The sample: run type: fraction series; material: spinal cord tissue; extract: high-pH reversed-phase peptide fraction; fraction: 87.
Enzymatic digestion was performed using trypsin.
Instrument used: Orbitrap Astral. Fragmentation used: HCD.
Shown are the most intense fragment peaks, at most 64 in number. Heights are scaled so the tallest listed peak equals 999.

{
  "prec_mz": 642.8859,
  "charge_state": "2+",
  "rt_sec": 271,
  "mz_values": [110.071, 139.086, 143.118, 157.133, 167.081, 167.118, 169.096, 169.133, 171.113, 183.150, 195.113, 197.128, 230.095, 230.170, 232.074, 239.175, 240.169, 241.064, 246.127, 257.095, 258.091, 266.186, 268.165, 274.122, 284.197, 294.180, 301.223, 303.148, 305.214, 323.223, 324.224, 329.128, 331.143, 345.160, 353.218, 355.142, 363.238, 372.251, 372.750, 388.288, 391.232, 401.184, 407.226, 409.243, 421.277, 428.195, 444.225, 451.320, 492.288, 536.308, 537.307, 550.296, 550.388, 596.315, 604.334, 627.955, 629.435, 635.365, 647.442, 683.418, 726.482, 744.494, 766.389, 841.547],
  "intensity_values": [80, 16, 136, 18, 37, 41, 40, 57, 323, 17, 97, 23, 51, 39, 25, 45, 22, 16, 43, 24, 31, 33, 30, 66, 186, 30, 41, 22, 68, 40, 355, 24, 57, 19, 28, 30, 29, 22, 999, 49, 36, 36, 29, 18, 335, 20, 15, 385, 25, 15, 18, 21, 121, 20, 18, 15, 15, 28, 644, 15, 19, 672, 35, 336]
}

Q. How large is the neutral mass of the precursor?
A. 1283.757 Da; that is (m/z − 1.00728) times 2.

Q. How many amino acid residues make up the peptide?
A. Residues: 9.

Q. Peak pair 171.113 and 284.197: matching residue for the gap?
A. The spacing comes out at 113.084. That corresponds to leucine or isoleucine (L/I), residue mass 113.084.

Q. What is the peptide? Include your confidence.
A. AVLC[Carbamidomethyl]PPPVK[TMTpro]
Match probability: 99%

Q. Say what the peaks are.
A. 143.12 a2; 167.12 int. PP-28; 169.13 int. PV-28; 171.11 b2; 195.11 int. PP; 197.13 int. PV; 230.10 int. C[Carbamidomethyl]P-28; 246.13 int. LC[Carbamidomethyl]-28; 258.09 int. C[Carbamidomethyl]P; 266.19 b3-18; 274.12 int. LC[Carbamidomethyl]; 284.20 b3; 294.18 int. PPV; 305.21 whole tag; 355.14 int. C[Carbamidomethyl]PP; 372.75 y4(2+); 391.23 int. PPPV; 421.28 y5(2+); 444.23 b4; 451.32 y1; 550.39 y2; 629.44 y3-18; 647.44 y3; 726.48 y4-18; 744.49 y4; 841.55 y5

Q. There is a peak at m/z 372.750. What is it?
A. The signal at m/z 372.750 is annotated y4(2+): the last 4 residues (PPVK), charge 2+.

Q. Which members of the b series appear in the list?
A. b2, b3 and b4.

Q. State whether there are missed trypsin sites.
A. None present.